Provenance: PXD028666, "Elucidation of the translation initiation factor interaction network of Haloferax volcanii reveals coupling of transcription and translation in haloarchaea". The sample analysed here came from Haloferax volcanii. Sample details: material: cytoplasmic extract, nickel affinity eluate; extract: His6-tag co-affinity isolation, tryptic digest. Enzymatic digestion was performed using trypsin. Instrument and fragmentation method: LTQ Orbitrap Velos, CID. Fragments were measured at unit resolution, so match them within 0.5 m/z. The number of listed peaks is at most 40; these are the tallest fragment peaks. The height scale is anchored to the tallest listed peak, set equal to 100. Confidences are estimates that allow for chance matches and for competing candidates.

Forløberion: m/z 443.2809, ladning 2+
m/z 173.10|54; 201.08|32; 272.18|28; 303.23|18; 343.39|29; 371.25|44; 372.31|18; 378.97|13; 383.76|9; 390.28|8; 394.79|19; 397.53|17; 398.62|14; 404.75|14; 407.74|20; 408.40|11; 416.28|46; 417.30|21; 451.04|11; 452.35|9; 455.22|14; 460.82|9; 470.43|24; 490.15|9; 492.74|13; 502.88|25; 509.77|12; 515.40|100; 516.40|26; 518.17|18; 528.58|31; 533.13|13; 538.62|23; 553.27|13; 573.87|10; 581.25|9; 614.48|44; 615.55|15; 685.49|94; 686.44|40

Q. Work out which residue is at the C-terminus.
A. R, arginine.

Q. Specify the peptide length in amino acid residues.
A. 8 residues long.

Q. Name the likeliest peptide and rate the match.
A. SLAVVLQR (high)

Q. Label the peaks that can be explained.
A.
173.10,a2
201.08,b2
272.18,b3
303.23,y2
343.39,y6++
371.25,b4
416.28,y3
452.35,b5-H2O
470.43,b5
515.40,y4
516.40,y4 isotope
614.48,y5
615.55,y5 isotope
685.49,y6
686.44,y6 isotope